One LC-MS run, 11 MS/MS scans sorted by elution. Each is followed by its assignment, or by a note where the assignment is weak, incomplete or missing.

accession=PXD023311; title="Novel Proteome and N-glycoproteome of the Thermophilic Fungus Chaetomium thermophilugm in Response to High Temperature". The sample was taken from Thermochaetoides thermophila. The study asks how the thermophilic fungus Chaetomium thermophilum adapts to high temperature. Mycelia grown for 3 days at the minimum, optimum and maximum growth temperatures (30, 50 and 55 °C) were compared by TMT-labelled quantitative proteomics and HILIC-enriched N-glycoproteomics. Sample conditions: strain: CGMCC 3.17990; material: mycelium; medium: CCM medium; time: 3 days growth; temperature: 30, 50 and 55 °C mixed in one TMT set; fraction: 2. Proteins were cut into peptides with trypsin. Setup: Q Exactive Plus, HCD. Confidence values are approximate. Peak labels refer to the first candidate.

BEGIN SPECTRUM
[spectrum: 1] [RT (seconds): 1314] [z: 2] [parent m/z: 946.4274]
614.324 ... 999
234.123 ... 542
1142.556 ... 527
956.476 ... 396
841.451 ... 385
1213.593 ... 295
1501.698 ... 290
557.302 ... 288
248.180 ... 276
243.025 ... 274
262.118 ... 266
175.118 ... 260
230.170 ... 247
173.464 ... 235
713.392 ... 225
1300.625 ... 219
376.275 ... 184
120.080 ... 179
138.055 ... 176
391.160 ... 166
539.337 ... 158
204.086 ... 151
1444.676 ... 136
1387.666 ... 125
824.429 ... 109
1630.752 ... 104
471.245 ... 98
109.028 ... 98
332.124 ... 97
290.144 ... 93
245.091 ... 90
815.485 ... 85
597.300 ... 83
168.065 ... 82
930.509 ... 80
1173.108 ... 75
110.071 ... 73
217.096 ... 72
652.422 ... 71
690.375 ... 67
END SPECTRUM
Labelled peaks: 120.08 = immonium F | 175.12 = y1+ | 234.12 = a2+ | 245.09 = b2-NH3+ | 262.12 = b2+ | 290.14 = y2+ | 391.16 = b3+ | 557.30 = y5+ | 597.30 = y6-NH3+ | 614.32 = y6+ | 713.39 = y7+ | 824.43 = y8-NH3+ | 841.45 = y8+ | 956.48 = y9+ | 1142.56 = y10+ | 1213.59 = y11+ | 1300.63 = y12+ | 1387.67 = y13+ | 1444.68 = y14+ | 1501.70 = y15+ | 1630.75 = y16+
Candidates, best first:
1. NFEGGSSAWDQVGPGIDR [0.99]
Monoisotopic mass: 1890.8497 Da
Source protein: NADH-ubiquinone oxidoreductase 30.4 kDa subunit-like protein (CTHT_0043400, G0S8U1)
Organism: Chaetomium thermophilum
Stretches of unproven order: N1-F2, P14-I16

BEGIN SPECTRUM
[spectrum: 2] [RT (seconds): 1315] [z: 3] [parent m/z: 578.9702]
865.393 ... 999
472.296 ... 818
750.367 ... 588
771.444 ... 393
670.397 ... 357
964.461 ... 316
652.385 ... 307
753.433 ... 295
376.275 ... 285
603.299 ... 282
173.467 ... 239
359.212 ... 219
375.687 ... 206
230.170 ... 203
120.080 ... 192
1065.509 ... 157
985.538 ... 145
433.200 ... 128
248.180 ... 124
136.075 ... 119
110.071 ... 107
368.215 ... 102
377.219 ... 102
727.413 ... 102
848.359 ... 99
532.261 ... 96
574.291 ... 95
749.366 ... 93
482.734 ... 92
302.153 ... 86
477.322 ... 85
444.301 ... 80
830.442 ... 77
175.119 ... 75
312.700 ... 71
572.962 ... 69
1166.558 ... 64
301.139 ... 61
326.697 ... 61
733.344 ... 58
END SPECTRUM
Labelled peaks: 110.07 = immonium H | 120.08 = immonium F | 136.08 = immonium Y | 175.12 = y1+ | 230.17 = intact tag | 302.15 = y4++ | 359.21 = b1+ | 375.69 = y5++ | 433.20 = y6++ | 444.30 = a2+ | 472.30 = b2+ | 482.73 = y7++ | 532.26 = y3+ | 572.96 = parent-H2O+++ | 603.30 = y4+ | 652.39 = b4-H2O+ | 670.40 = b4+ | 733.34 = y5-NH3+ | 750.37 = y5+ | 753.43 = b5-H2O+ | 771.44 = b5+ | 848.36 = y6-NH3+ | 865.39 = y6+ | 964.46 = y7+ | 985.54 = b7+ | 1065.51 = y8+ | 1166.56 = y9+
Candidates, best first:
1. [TMT6plex]-ELPTTVDFAH[Carbamidomethyl]YR [0.75]

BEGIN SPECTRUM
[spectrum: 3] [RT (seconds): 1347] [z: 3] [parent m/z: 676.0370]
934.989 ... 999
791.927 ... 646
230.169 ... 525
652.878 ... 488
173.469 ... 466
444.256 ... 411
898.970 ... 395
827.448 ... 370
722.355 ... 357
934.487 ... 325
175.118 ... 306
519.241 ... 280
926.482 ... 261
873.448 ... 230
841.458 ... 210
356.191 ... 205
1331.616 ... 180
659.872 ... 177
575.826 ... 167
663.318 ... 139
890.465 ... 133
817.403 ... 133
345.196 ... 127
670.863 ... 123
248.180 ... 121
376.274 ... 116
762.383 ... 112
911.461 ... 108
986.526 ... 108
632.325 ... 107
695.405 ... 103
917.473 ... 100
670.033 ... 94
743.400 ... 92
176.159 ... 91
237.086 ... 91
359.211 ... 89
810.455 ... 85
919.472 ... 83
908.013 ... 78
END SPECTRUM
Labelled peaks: 175.12 = y1+ | 230.17 = intact tag | 345.20 = b1+ | 356.19 = y3-NH3+ | 444.26 = y4+ | 652.88 = y9++ | 670.03 = parent-H2O+++ | 722.36 = b4+ | 743.40 = y6+ | 791.93 = b9++ | 827.45 = b10++ | 841.46 = y12++
Candidates, best first:
1. [TMT6plex]-DVYDK[TMT6plex]FGLE[Carbamidomethyl]APTR [0.45]
2. [TMT6plex]-DVYD[Carbamidomethyl]K[TMT6plex]FGLEAPTR [0.15]

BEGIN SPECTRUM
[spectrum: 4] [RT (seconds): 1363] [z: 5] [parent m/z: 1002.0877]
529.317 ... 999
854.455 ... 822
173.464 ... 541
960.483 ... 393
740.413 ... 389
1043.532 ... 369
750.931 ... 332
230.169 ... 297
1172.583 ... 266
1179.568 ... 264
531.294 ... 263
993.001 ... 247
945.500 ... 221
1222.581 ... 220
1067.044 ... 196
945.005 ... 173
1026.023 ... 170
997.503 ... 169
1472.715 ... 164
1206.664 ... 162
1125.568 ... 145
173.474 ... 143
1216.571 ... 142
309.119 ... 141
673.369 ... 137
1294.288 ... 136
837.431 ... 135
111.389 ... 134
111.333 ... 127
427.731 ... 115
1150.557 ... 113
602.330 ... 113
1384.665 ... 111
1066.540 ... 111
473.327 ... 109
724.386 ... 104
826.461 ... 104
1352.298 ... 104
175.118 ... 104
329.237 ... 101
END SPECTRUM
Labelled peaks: 175.12 = y1+ | 230.17 = intact tag | 529.32 = b3+ | 602.33 = EDK[TMT6plex] internal | 740.41 = b5+ | 750.93 = y11++ | 826.46 = a6+ | 837.43 = b6-NH3+ | 854.46 = b6+ | 945.01 = y14++ | 945.50 = y14++ iso1 | 997.50 = y21+++ | 1066.54 = y16++ | 1067.04 = y16++ iso1 | 1125.57 = b9+ | 1150.56 = y25+++ | 1172.58 = y18++ | 1179.57 = y26+++
Candidates, best first:
1. [TMT6plex]-ALDPNNPSSSQQSSQEDK[TMT6plex]C[Carbamidomethyl]EPDQDC[Carbamidomethyl]IDAIK[TMT6plex]ENEAVIER at M+2 [0.85]
Monoisotopic mass: 5003.3969 Da
Source protein: Uncharacterized protein (CTHT_0060140, G0SEY5)
Organism: Chaetomium thermophilum
Stretches of unproven order: A1-D3, P4-N5, P7-S9, S10-Q12, S14-D17, K18-E20, P21-D22, Q23-D24, C25-D27, A28-E37

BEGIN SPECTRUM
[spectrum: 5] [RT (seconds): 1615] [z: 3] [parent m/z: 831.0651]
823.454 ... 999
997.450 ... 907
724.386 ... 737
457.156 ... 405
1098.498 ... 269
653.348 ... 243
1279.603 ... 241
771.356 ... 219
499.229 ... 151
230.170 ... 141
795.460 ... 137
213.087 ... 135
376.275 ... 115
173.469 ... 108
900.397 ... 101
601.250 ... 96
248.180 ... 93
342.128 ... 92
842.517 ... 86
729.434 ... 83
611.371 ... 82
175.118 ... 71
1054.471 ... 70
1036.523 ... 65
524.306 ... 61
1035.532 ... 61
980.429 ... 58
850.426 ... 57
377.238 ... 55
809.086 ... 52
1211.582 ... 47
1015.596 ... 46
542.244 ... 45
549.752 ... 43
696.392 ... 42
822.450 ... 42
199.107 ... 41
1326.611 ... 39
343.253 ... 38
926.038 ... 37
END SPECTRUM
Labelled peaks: 175.12 = y1+ | 199.11 = TP internal | 213.09 = PD internal | 230.17 = intact tag | 342.13 = PDE internal | 377.24 = b1+ | 457.16 = PDED internal | 499.23 = y8++ | 524.31 = b2+ | 549.75 = y9++ | 601.25 = y4+ | 653.35 = b3+ | 696.39 = a4+ | 724.39 = b4+ | 771.36 = y6+ | 795.46 = a5+ | 823.45 = b5+ | 900.40 = y7+ | 980.43 = y8-NH3+ | 997.45 = y8+ | 1035.53 = b7+ | 1098.50 = y9+ | 1211.58 = y10+ | 1279.60 = b9+ | 1326.61 = y11+
Candidates, best first:
1. [TMT6plex]-FFEAVPDEDITPEGIC[Carbamidomethyl]HER at M+1 [0.99]
Monoisotopic mass: 2489.1736 Da
Source protein: Xylanolytic transcriptional activator regulatory domain-containing protein (CTHT_0031030, G0S480)
Organism: Chaetomium thermophilum
Stretches of unproven order: P6-D7, G14-I15, C16-E18

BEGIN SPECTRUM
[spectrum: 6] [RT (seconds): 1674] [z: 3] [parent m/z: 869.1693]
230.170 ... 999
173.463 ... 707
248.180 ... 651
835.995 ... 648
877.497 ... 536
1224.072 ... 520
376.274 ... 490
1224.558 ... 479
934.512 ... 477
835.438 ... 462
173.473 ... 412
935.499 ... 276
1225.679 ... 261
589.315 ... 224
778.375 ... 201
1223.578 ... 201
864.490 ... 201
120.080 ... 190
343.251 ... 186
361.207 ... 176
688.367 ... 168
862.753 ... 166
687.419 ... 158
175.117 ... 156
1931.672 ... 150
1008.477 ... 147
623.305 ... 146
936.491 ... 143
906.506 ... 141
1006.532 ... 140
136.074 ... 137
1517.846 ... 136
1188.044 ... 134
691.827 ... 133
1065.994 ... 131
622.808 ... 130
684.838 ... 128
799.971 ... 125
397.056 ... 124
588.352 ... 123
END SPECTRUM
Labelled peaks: 120.08 = immonium F | 230.17 = intact tag | 343.25 = b1+ | 376.27 = y1+ | 688.37 = b4+ | 799.97 = b10++ | 835.44 = b5+ | 836.00 = y10++ | 864.49 = b11++ | 877.50 = y5+ | 906.51 = a6+ | 934.51 = b6+ | 1006.53 = y6+
Candidates, best first:
1. [TMT6plex]-ISEEFVPPK[TMT6plex]IEPFQEK[TMT6plex] at M+1 [0.90]
Monoisotopic mass: 2603.4819 Da
Source protein: Eukaryotic translation initiation factor 3 subunit B (PRT1, G0RXS6)
Organism: Chaetomium thermophilum
Stretches of unproven order: S2-E4, P7-I10, P12-E15

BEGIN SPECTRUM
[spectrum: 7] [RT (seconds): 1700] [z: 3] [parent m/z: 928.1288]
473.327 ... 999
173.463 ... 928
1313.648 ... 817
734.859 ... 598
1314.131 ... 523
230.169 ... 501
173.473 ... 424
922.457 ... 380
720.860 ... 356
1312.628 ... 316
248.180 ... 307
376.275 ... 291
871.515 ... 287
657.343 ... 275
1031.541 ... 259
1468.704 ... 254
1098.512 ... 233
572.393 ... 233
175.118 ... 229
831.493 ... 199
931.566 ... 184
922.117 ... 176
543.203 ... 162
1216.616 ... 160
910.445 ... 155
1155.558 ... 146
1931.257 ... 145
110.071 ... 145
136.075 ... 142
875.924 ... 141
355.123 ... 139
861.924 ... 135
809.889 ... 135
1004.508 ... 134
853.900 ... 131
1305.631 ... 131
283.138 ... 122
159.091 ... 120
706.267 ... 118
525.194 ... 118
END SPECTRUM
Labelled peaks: 136.08 = immonium Y | 159.09 = immonium W | 175.12 = y1+ | 230.17 = intact tag | 283.14 = PGQ internal | 657.34 = y11++ | 734.86 = b11++ | 871.52 = y7+ | 875.92 = b14++ | 922.12 = parent-NH3+++ | 922.46 = parent-NH3+++ iso1 | 1031.54 = y8+ | 1216.62 = y10+ | 1468.70 = b11+
Candidates, best first:
1. [TMT6plex]-VYRPYGMEGGEPGQC[Carbamidomethyl]GLNLWIR at M+1 [0.60]

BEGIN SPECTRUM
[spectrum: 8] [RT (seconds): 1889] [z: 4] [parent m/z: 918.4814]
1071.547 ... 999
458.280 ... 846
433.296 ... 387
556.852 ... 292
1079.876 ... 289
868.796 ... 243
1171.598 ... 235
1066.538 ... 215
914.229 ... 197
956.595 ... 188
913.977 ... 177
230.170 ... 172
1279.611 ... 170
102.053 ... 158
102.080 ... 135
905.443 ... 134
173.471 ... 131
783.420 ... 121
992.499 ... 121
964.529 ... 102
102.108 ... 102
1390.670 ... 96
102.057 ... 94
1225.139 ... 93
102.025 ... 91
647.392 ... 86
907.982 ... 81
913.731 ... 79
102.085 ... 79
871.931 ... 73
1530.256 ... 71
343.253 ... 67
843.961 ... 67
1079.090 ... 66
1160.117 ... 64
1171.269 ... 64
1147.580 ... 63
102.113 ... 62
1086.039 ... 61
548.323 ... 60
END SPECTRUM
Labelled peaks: 230.17 = intact tag | 343.25 = b1+ | 433.30 = y2+ | 458.28 = b2+ | 548.32 = y3+ | 556.85 = y8++ | 647.39 = y4+ | 783.42 = b5+ | 843.96 = y12++ | 868.80 = y19+++ | 871.93 = b13++ | 905.44 = b20+++ | 907.98 = y13++ | 913.73 = parent-H2O++++ | 913.98 = parent-NH3++++ | 914.23 = parent-NH3++++ iso1 | 956.60 = y7+ | 964.53 = y14++ | 992.50 = b15++ | 1066.54 = b8+ | 1071.55 = y25+++ | 1079.88 = b25+++ | 1160.12 = y17++ | 1279.61 = b19++
Candidates, best first:
1. [TMT6plex]-LDPNNPADREYVELQWSWDRPLVVDGK[TMT6plex] at M+1 [0.99]
Monoisotopic mass: 3668.8993 Da
Source protein: Elongation factor 1-gamma-like protein (CTHT_0067860, G0SGX0)
Organism: Chaetomium thermophilum
Stretches of unproven order: P3-N5, P6-D8, R9-E10, Y11-E13, W16-D19, P21-V23, G26-K27

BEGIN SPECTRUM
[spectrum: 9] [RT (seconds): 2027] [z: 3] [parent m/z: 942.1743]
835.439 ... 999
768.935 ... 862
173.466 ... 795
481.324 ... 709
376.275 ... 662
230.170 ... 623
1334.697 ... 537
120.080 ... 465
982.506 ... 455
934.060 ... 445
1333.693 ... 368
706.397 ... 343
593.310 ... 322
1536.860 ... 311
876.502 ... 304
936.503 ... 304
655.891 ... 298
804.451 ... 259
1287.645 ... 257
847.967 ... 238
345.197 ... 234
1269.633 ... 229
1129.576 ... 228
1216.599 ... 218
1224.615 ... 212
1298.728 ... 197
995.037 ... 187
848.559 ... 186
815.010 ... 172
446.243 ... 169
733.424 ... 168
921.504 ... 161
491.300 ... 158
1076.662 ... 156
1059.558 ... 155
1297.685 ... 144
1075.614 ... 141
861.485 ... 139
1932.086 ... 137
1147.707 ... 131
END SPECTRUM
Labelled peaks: 120.08 = immonium F | 230.17 = intact tag | 345.20 = b1+ | 376.28 = y1+ | 446.24 = b2+ | 481.32 = y4++ | 491.30 = y2+ | 593.31 = b3+ | 655.89 = y7++ | 706.40 = b4+ | 768.94 = y9++ | 804.45 = y10++ | 835.44 = b5+ | 847.97 = y11++ | 848.56 = y3+ | 921.50 = y12++ | 982.51 = b6+ | 995.04 = y13++ | 1059.56 = y14++ | 1076.66 = y5+ | 1129.58 = b7+ | 1147.71 = y6+ | 1216.60 = b8+ | 1224.62 = b17++ | 1269.63 = b9-H2O+ | 1287.65 = b9+ | 1536.86 = y9+
Candidates, best first:
1. [TMT6plex]-DTFLEFFSAPEYADLK[TMT6plex]DK[TMT6plex] at M+1 [0.99]
Monoisotopic mass: 2822.4987 Da
Source protein: Peptidase M1 leukotriene A4 hydrolase/aminopeptidase C-terminal domain-containing protein (CTHT_0062520, G0SE57)
Organism: Chaetomium thermophilum
Stretches of unproven order: P10-E11

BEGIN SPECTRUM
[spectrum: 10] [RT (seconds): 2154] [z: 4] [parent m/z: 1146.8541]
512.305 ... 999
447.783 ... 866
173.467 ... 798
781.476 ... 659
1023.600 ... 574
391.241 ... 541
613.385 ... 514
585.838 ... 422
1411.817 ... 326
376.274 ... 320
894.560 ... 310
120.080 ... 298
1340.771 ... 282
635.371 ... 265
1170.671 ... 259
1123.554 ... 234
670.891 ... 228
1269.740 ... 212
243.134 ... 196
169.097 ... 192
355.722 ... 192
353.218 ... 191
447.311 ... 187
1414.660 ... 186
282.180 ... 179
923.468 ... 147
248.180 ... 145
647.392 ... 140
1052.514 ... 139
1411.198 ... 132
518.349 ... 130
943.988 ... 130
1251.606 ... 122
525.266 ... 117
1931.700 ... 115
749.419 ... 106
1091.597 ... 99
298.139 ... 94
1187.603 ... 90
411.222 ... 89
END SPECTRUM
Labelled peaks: 120.08 = immonium F | 169.10 = PA internal | 243.13 = LE internal | 282.18 = PAL internal | 298.14 = PAE internal | 353.22 = APAL internal | 376.27 = y1+ | 411.22 = PALE internal | 447.31 = y2+ | 518.35 = y3+ | 525.27 = PAEVQ internal | 613.39 = b4+ | 647.39 = y4+ | 781.48 = b6+ | 894.56 = b7+ | 923.47 = y6+ | 1023.60 = b8+ | 1052.51 = y7+ | 1123.55 = y8+ | 1170.67 = b9+ | 1187.60 = y9-CH4SO+ | 1251.61 = y9+ | 1269.74 = b10+ | 1340.77 = b11+ | 1411.82 = b12+ | 1414.66 = y10+
Candidates, best first:
1. [TMT6plex]-LVGNPALEFVAAPALAPAEVQVDQNLLAQYQAEM[Oxidation]EEAAK[TMT6plex] at M+1 [0.35]
2. [TMT6plex]-LVGNPALEFVAAPALAPAEVQVDQN[Deamidated]LLAQYQAEM[Oxidation]EEAAK[TMT6plex] [0.30]
3. [TMT6plex]-LVGNPALEFVAAPALAPAEVQ[Deamidated]VDQNLLAQYQAEM[Oxidation]EEAAK[TMT6plex] [0.10]
4. [TMT6plex]-LVGNPALEFVAAPALAPAEVQVDQ[Deamidated]NLLAQYQAEM[Oxidation]EEAAK[TMT6plex] [0.10]
Source protein: GTP-binding nuclear protein (CTHT_0053970, G0SBL1)
Organism: Chaetomium thermophilum

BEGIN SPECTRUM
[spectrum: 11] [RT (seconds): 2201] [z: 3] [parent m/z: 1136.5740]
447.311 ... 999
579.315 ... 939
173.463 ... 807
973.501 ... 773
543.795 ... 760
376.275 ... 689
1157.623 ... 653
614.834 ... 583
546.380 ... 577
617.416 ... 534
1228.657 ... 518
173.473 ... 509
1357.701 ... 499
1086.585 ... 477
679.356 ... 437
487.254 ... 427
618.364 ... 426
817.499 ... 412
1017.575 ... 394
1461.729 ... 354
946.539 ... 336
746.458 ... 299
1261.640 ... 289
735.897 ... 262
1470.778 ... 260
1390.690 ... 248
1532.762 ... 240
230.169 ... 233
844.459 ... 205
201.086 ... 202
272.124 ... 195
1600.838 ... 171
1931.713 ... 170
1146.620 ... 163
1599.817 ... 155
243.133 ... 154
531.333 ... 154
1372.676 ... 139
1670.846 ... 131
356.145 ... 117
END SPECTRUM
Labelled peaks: 201.09 = AE internal | 230.17 = intact tag | 243.13 = EL internal | 272.12 = AAE internal | 356.15 = PEE internal | 376.28 = y1+ | 447.31 = y2+ | 531.33 = b3+ | 546.38 = y3+ | 617.42 = y4+ | 618.36 = b4+ | 746.46 = y5+ | 817.50 = y6+ | 844.46 = b6+ | 946.54 = y7+ | 973.50 = b7+ | 1017.58 = y8+ | 1086.59 = b8+ | 1146.62 = y9+ | 1157.62 = b9+ | 1228.66 = b10+ | 1261.64 = y10+ | 1357.70 = b11+ | 1372.68 = y11-H2O+ | 1390.69 = y11+ | 1461.73 = y12+ | 1470.78 = b12+ | 1532.76 = y13+ | 1599.82 = b13+
Candidates, best first:
1. [TMT6plex]-SLTSPEELAAEIEAGFAAEDEAEAEAVAK[TMT6plex] at M+1 [0.99]
Monoisotopic mass: 3405.7081 Da
Source protein: UDENN domain-containing protein (CTHT_0004700, G0RXY2)
Organism: Chaetomium thermophilum
Stretches of unproven order: S1-T3, P5-E6, A14-F16